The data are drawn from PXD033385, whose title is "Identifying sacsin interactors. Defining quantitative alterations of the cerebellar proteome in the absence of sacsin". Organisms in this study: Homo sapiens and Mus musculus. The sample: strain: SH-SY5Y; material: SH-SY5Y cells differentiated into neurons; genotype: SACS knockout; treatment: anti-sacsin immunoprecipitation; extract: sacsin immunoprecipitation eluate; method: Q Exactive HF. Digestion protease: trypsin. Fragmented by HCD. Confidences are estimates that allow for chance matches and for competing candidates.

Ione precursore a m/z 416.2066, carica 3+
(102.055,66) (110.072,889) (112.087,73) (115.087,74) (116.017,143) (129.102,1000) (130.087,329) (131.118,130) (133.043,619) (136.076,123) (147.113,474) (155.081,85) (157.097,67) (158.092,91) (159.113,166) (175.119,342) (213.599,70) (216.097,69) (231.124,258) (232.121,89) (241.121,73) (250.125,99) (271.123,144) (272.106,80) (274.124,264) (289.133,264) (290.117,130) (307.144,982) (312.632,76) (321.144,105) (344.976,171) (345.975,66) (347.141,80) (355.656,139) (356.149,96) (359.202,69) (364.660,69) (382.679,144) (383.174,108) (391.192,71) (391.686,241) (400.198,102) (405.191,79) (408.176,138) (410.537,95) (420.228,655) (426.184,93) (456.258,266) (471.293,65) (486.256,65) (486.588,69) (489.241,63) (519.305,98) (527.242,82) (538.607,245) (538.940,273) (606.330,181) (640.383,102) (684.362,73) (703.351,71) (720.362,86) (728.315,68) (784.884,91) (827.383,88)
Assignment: C(cam)KHTNSVIC(cam)K 99%
Modified residues: carbamidomethylation on C1 and carbamidomethylation on C9; Chemical formula: C50H87N17O16S2; Mass error: +1.7 ppm; Explained intensity: 62%; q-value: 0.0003; Measured neutral mass: 1245.598 Da; Order not shown by the fragments: C1-K2
Annotation: 129.102: y(1)-H2O, 307.144: y(2), 110.072: immonium H, 420.228: y(3), 133.043: a(1), 147.113: y(1), 130.087: y(1)-NH3, 289.133: b(2), 274.124: internal IC(cam), 606.330: y(5), 271.123: b(2)-H2O, 355.656: b(6)-H2O^2, 408.176: b(3)-H2O, 290.117: y(2)-NH3, 321.144: b(5)^2, 356.149: b(6)-NH3^2, 410.537: parent-NH3^3, 827.383: b(7), 720.362: y(6), 527.242: b(4), 272.106: b(2)-NH3, 405.191: b(7)-H2O^2, 312.632: b(5)-NH3^2, 703.351: y(6)-NH3, 213.599: b(3)^2, 364.660: b(6)^2, 216.097: internal TN, 728.315: b(6)